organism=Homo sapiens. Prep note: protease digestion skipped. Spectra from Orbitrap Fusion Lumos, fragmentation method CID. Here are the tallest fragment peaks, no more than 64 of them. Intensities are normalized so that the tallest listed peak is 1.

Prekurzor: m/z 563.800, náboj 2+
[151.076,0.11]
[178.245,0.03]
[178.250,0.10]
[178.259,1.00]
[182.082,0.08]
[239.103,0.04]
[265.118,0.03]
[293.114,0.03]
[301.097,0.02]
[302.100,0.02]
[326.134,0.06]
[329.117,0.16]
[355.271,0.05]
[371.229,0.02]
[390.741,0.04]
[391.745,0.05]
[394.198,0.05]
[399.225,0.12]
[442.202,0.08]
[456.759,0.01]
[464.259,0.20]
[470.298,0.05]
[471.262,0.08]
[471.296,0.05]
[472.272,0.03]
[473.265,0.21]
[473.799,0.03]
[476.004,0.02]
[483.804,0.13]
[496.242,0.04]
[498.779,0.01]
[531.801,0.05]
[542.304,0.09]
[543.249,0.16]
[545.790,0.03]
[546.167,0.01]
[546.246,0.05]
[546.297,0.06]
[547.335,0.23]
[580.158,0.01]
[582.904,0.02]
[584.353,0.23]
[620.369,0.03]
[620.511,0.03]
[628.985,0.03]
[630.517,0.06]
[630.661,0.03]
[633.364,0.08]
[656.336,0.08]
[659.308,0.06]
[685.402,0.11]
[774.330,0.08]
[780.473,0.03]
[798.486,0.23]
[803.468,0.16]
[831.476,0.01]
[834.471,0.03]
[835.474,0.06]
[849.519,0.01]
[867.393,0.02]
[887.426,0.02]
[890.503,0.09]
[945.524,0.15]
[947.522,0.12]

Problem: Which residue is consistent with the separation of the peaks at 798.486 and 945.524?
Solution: For a gap of 147.038, the match is methionine (M) with oxidation, with residue mass 147.035.

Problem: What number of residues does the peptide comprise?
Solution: Length: 9 residues.

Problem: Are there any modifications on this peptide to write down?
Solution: Yes. Modification(s): oxidation on M8.

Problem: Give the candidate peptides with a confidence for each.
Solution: RSNILTLM[+15.9949]Y
How sure: 99%

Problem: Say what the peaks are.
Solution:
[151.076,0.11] ?
[178.245,0.03] ?
[178.250,0.10] ?
[178.259,1.00] ?
[182.082,0.08] y1
[239.103,0.04] ?
[265.118,0.03] y2-CH4SO
[293.114,0.03] ?
[301.097,0.02] ?
[302.100,0.02] ?
[326.134,0.06] ?
[329.117,0.16] y2
[355.271,0.05] ?
[371.229,0.02] ?
[390.741,0.04] b7-H2O^2
[391.745,0.05] ?
[394.198,0.05] ?
[399.225,0.12] ?
[442.202,0.08] y3
[456.759,0.01] ?
[464.259,0.20] b8-H2O^2
[470.298,0.05] ?
[471.262,0.08] ?
[471.296,0.05] ?
[472.272,0.03] ?
[473.265,0.21] b8^2
[473.799,0.03] ?
[476.004,0.02] ?
[483.804,0.13] ?
[496.242,0.04] ?
[498.779,0.01] ?
[531.801,0.05] parent-CH4SO^2
[542.304,0.09] ?
[543.249,0.16] y4
[545.790,0.03] ?
[546.167,0.01] ?
[546.246,0.05] ?
[546.297,0.06] ?
[547.335,0.23] ?
[580.158,0.01] ?
[582.904,0.02] ?
[584.353,0.23] b5
[620.369,0.03] ?
[620.511,0.03] ?
[628.985,0.03] ?
[630.517,0.06] ?
[630.661,0.03] ?
[633.364,0.08] ?
[656.336,0.08] y5
[659.308,0.06] ?
[685.402,0.11] b6
[774.330,0.08] ?
[780.473,0.03] b7-H2O
[798.486,0.23] b7
[803.468,0.16] ?
[831.476,0.01] ?
[834.471,0.03] ?
[835.474,0.06] ?
[849.519,0.01] ?
[867.393,0.02] ?
[887.426,0.02] ?
[890.503,0.09] ?
[945.524,0.15] b8
[947.522,0.12] ?

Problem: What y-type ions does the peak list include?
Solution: y1, y2, y3, y4 and y5.

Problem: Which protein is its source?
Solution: Transportin-1 (TNPO1, Q92973), residues 673 to 681.

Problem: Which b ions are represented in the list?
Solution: b5, b6, b7 and b8.